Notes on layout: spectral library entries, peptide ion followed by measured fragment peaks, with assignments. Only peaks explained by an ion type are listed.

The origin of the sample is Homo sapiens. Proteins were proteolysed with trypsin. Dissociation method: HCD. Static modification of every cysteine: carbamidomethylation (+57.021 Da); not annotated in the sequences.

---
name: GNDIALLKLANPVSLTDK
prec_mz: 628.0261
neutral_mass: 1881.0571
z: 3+
productMz: [129.102,147.113,155.045,157.134,172.072,185.128,201.123,242.186,262.140,269.088,270.072,287.099,298.213,300.155,363.188,380.216,476.271,563.303,593.346,662.370,741.949,759.426,873.465,944.503,1057.590,1185.685]
height: [724,119,225,123,485,275,253,216,140,265,237,999,178,124,242,179,124,613,260,167,282,637,257,553,510,118]
annotation: ["y1-H2O","y1","b2-NH3","int IA-CO","b2","int IA","int SL","int LK","y2","b3-H2O","b3-NH3","b3","int IAL","int DIA","y3","y7 2+","y4","y5","y11 2+","y6","y14 2+","y7","y8","y9","y10","y11"]
Conf.: 99%

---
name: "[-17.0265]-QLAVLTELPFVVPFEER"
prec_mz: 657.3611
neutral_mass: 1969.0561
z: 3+
productMz: [101.071,102.055,120.081,175.120,185.129,197.129,215.139,217.134,231.097,243.134,245.129,268.165,296.160,304.161,339.165,367.233,395.228,443.267,508.311,560.296,580.266,591.351,677.323,720.394,776.392,875.465,1022.532,1119.582]
height: [94,146,377,77,76,124,142,97,182,77,169,94,185,79,322,343,371,70,112,174,85,71,999,120,317,149,81,382]
annotation: ["Q immonium","E immonium","F immonium","y1","int LA","a2","int LT","int PF-CO","int TE","int EL","int PF","a3","b3","y2","y5 2+","a4","b4","int PFVV","b5","y9 2+","y4","b6-H2O","y5","b7-H2O","y6","y7","y8","y9"]
Conf.: 99%

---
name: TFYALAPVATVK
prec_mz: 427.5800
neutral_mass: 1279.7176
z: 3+
productMz: [120.081,129.103,130.087,136.076,147.113,169.134,197.129,207.113,221.129,235.108,246.182,249.124,254.151,268.166,272.161,283.145,307.698,311.140,347.230,348.193,369.214,382.177,394.177,400.257,412.188,418.267,455.229,465.214,468.284,483.225,517.336,578.298,614.389,649.334,685.424,798.510]
height: [98,116,92,241,202,321,187,116,458,210,138,338,105,233,61,84,814,89,193,73,191,105,96,115,407,552,61,177,68,405,426,112,999,66,118,65]
annotation: ["F immonium","y1-H2O","y1-NH3","Y immonium","y1","int PV-CO","int PV","int YA-CO","a2","int YA","y2","b2","int VAT-H2O","int APV","int VAT","int FY-CO","y6 2+","int FY","y3","int YAL","int PVAT","int FYA","b3-H2O","y4-H2O","b3","y4","a4","b4-H2O","int PVATV","b4","y5","b5-H2O","y6","b6-H2O","y7","y8"]
Conf.: 99%

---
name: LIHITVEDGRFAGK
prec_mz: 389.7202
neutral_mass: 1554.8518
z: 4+
productMz: [102.055,110.071,120.081,129.102,130.086,147.112,173.128,186.123,199.180,201.123,204.134,223.155,251.149,318.184,346.221,364.233,375.697,431.213,443.899,465.282,477.316,489.753,540.276,560.352,578.361,596.815,635.361,750.388,861.412,879.430]
height: [307,999,241,761,479,317,542,122,179,395,284,508,927,807,166,841,287,468,269,139,153,227,233,142,128,125,204,302,143,470]
annotation: ["E immonium","H immonium","F immonium","y1-H2O","y1-NH3","y1","int TV-CO","y2-H2O","a2","int TV","y2","int IH-CO","int IH","y6 2+","b3-H2O","b3","y7 2+","y8-H2O 2+","y12 3+","int IHIT","b4","y9 2+","y10 2+","b5-H2O","b5","y11 2+","y6","y7","y8-H2O","y8"]
Conf.: 99%